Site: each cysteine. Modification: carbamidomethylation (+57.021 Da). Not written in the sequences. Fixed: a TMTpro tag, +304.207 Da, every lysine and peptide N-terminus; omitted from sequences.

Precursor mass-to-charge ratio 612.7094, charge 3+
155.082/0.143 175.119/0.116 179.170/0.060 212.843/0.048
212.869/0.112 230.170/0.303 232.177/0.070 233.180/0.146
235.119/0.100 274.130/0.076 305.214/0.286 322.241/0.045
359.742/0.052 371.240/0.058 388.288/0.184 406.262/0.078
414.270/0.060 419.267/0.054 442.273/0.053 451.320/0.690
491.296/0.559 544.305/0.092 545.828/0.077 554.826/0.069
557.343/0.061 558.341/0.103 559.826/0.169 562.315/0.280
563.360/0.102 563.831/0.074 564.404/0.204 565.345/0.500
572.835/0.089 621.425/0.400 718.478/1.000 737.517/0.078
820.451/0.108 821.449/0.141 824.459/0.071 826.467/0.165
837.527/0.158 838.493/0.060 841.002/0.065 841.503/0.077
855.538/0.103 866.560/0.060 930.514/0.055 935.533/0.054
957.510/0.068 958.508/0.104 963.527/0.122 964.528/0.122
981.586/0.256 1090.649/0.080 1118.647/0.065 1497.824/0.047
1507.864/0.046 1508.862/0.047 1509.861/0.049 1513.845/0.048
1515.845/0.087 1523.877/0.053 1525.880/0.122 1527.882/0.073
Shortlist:
1) KEDHPGIK - secure, 99%
Mods: only the fixed ones | Molecular formula: C64[13C]21H141N15[15N]6O22 | Error: -1.2 ppm | Share of listed intensity explained: 44% | Cleavages seen: 7 of 7 | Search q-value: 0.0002 | Protein: Glutathione S-transferase omega-1 (Gsto1, Q9Z339) | Residues: 136-143 | Organism: Rattus norvegicus | Measured neutral mass: 1835.106 Da | Residues the ladder does not order: none
Explained peaks:
intact tag	305.21
y4^2+	359.74
y1	451.32
b3^2+	491.30
b4^2+	559.83
y2	564.40
y3	621.43
y4	718.48
b1	737.52
y5	855.54
b2	866.56
b3	981.59
a4	1090.65
b4	1118.65

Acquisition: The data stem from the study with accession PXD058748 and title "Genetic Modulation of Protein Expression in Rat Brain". The sample is from Rattus norvegicus. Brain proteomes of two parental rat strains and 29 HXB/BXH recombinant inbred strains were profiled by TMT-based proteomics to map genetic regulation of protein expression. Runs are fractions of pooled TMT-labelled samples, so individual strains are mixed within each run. Experimental condition: material: whole brain. Digestion enzyme: trypsin. How were the spectra acquired? On Orbitrap Fusion, using HCD.